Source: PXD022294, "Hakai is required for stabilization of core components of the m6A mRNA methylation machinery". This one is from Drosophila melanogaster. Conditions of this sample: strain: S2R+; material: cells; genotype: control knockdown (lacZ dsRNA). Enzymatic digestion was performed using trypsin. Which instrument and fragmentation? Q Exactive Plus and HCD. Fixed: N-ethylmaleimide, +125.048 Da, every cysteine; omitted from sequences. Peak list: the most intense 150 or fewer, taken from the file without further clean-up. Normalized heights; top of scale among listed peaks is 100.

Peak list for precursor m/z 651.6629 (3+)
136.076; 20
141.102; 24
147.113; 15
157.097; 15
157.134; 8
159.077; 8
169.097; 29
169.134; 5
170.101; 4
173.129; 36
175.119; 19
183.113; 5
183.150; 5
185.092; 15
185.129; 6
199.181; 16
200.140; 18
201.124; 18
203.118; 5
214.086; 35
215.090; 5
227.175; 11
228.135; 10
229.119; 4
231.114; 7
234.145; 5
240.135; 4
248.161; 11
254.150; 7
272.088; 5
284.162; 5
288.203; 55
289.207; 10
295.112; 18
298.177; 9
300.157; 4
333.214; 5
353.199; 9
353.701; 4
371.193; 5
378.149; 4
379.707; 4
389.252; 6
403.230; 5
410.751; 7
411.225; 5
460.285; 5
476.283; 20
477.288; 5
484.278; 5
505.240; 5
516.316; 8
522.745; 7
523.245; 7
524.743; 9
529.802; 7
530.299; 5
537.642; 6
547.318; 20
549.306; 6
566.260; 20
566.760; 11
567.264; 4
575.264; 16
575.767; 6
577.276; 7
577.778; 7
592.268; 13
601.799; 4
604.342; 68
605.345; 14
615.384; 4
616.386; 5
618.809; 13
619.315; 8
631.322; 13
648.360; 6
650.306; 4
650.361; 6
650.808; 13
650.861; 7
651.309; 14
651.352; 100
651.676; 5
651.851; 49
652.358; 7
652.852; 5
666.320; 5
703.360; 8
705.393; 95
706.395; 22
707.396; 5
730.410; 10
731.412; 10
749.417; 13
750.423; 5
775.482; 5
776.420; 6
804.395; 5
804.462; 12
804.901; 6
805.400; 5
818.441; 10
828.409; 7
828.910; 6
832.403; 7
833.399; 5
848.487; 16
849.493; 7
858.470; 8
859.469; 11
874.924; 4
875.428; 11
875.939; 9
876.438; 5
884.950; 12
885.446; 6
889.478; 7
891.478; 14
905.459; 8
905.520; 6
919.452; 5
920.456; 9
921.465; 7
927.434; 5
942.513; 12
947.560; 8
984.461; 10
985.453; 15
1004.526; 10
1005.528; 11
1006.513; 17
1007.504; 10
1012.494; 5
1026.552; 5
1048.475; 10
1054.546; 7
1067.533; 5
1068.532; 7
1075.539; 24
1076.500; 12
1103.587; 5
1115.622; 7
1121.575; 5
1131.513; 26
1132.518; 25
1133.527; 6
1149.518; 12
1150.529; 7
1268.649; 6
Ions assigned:
136.076,imm(Y)
157.097,a2
159.077,int(TG)
173.129,int(TV-CO)
175.119,y1
183.113,int(TV-H2O)
185.092,b2
201.124,int(TV)
288.203,y2
289.207,y2 isotope
298.177,b3
353.199,y7^2
353.701,y7^2 isotope
389.252,y3
476.283,y4
477.288,y4 isotope
524.743,b9^2
547.318,y5
566.260,b10-H2O^2
566.760,b10-H2O^2 isotope
567.264,b10-H2O^2 2nd isotope
575.264,b10^2
575.767,b10^2 isotope
604.342,y6
605.345,y6 isotope
666.320,b12-H2O^2
703.360,y13^2
705.393,y7
706.395,y7 isotope
707.396,y7 2nd isotope
804.462,y8
828.409,y15^2
828.910,y15^2 isotope
832.403,b7
833.399,b7 isotope
884.950,y16^2
885.446,y16^2 isotope
905.520,y9
1048.475,b9
1103.587,y11-H2O
1121.575,y11
1131.513,b10-H2O
1132.518,b10-H2O isotope
1133.527,b10-H2O 2nd isotope
1149.518,b10
1150.529,b10 isotope
1268.649,y12
Proposed sequence: SPIYSHFSETVTGASTIR
Conf.: high, 99%
Competing matches: -
Modified residues: none; Precursor error: +1.5 ppm; Observed mass: 1951.967 Da